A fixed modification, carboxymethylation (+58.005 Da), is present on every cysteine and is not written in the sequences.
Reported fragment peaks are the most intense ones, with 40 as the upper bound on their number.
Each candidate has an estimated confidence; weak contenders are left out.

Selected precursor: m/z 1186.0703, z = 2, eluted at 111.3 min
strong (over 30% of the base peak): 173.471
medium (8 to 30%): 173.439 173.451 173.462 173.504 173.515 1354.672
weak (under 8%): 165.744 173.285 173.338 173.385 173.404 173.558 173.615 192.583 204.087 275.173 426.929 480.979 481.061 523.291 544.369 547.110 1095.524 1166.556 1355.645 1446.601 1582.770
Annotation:
- 275.173: y(2)
- 523.291: y(4)
- 1095.524: y(10)
- 1166.556: y(11)
- 1354.672: y(13)
- 1582.770: y(15)
Likeliest peptide: GSLLGCSIDITSAADSEAVTFQK
ID confidence: good
Also possible: none close
Monoisotopic mass: 2370.1261 Da; Cleavages seen: 6 of 22

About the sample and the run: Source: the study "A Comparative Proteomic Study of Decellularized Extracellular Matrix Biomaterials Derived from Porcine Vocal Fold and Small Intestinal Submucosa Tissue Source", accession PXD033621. Species: Sus scrofa. The sample: material: vocal fold; treatment: native (not decellularized). Digestion protease: trypsin. The mass spectrometer used for acquisition was Orbitrap Fusion.